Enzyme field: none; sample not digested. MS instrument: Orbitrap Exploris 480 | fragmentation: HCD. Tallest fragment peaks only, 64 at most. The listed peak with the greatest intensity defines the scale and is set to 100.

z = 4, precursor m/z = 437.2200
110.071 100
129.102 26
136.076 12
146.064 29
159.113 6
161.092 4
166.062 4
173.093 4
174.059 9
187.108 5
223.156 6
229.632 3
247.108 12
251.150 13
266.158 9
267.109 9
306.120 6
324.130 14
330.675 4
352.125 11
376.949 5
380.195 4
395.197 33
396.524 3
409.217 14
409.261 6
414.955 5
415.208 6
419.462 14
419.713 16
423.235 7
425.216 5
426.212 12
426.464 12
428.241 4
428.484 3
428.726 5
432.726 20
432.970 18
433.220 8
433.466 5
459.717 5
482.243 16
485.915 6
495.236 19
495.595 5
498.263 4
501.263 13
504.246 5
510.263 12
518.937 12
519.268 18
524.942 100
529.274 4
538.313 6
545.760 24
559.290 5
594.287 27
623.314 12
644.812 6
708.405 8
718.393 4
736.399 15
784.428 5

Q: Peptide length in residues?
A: 14 residues in total.

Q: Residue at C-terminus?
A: Residue: alanine (A).

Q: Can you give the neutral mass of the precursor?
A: M = (m/z − 1.00728) × 4 = 1744.851 Da.

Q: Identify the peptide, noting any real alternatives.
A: [+42.0106]-MKRTPTAEEREREA (prob. 99%)

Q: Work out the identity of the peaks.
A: {"y4": 504.246, "y5++ +R": 330.675, "y6++ +E": 395.197, "y7++ +E": 459.717, "y8++ +A": 495.236, "y9++ +T": 545.760, "y10++ +P": 594.287, "y10+++": 396.524, "y11++ +T": 644.812, "y12+++ +R": 482.243, "y13+++ +K": 524.942, "b1 +[+42.0106]-M": 174.059, "b3++ +KR": 229.632, "b4+++ +T": 187.108, "a1": 146.064, "precursor-NH3++++": 432.970, "precursor-NH3++++ isotope": 433.220}

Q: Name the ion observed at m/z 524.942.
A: The peak at m/z 524.942 comes from y13+++, that is, the last 13 residues (KRTPTAEEREREA), charge 3+.

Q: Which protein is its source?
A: Alpha-ketoglutarate-dependent dioxygenase FTO (FTO, Q9C0B1, Homo sapiens), residues 1 to 14.

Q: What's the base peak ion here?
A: At m/z 524.942: y13+++, corresponding to the last 13 residues (KRTPTAEEREREA), charge 3+.

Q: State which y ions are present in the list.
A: y4, y5, y6, y7, y8, y9, y10, y11, y12 and y13.